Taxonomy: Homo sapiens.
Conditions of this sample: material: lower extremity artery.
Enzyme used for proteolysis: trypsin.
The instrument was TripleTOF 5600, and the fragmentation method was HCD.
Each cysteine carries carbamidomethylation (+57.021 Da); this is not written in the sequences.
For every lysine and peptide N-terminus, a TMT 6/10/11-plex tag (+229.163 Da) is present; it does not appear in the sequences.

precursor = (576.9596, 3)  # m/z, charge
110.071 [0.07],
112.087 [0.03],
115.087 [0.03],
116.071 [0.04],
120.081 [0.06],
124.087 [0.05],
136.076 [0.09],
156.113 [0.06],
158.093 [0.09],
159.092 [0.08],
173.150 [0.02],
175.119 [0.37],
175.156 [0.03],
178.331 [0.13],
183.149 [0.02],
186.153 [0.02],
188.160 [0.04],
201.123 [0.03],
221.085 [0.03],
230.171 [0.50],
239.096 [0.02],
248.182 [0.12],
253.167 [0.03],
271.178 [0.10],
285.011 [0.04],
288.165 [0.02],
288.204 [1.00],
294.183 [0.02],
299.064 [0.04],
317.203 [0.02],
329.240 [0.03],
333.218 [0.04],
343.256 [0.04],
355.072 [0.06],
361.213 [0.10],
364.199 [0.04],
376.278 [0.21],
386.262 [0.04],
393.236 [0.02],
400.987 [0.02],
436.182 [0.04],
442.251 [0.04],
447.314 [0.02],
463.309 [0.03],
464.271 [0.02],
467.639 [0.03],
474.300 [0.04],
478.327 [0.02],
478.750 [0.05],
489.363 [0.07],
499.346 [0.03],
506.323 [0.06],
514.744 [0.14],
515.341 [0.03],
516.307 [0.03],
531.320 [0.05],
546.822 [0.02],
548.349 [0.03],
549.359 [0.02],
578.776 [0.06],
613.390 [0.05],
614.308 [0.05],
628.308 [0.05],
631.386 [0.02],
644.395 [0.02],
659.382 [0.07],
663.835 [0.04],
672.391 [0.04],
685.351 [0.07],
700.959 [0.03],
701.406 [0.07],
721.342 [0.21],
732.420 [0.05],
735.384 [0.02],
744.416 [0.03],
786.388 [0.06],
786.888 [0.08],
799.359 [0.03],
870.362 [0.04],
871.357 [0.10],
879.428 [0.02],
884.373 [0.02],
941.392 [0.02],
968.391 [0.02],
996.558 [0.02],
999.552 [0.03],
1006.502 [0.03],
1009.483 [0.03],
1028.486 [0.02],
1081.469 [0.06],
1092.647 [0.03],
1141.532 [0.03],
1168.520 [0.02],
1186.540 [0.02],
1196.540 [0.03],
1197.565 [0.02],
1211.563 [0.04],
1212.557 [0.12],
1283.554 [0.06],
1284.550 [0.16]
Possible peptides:
* MLGQMTDQVADLR + a sodium ion in place of a proton (+21.982 Da) (site open), 0.90
Explained peaks:
| m/z | ion |
|---|---|
| 112.087 | imm R-NH3 |
| 158.093 | y1-NH3 |
| 175.119 | y1 |
| 230.171 | intact tag |
| 271.178 | y2-NH3 |
| 288.204 | y2 |
| 333.218 | a1 |
| 361.213 | b1 |
| 436.182 | D(na)QVA internal |
| 474.300 | b2 |
| 531.320 | b3 |
| 631.386 | a4 |
| 659.382 | b4 |
| 701.406 | y6 |
| 1028.486 | b7 |